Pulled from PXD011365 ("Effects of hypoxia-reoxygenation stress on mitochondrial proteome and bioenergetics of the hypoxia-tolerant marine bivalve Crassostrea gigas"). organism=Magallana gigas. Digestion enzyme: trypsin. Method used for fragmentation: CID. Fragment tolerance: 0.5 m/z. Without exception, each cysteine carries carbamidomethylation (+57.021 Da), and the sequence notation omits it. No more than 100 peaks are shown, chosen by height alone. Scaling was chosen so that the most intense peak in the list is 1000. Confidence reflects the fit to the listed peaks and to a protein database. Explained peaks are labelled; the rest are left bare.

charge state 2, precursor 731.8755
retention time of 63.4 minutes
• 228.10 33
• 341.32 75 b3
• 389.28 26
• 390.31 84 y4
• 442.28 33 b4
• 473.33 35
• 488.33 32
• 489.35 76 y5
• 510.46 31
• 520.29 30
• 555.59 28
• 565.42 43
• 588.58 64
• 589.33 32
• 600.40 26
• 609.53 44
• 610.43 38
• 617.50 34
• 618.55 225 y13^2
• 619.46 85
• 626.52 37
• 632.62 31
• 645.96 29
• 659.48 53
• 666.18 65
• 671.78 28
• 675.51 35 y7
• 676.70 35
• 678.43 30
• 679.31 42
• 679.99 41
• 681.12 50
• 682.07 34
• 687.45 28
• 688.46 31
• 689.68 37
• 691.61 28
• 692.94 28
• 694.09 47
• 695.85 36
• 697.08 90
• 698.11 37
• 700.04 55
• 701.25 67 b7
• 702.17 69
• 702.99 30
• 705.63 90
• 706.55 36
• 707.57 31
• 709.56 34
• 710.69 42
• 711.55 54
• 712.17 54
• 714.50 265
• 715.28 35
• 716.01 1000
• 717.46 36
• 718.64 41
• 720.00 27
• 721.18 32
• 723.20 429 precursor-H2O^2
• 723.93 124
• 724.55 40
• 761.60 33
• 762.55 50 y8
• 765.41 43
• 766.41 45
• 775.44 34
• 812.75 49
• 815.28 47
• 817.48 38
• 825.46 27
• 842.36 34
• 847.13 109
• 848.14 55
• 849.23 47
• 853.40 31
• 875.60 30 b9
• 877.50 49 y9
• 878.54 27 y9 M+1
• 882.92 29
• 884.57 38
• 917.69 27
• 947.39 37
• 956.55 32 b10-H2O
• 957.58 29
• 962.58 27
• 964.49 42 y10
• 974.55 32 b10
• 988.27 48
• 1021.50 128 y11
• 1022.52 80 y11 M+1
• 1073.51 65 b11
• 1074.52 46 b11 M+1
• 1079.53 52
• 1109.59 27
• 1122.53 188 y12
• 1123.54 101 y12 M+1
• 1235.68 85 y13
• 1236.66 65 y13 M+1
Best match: NIITGSN(+0.98)SSVVGSAR (confidence 0.98)
Error: -4.0 ppm | Intensity explained: 32% | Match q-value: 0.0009 | Measured neutral mass: 1461.736 Da | Order not shown by the fragments: N1-I2, G12-R15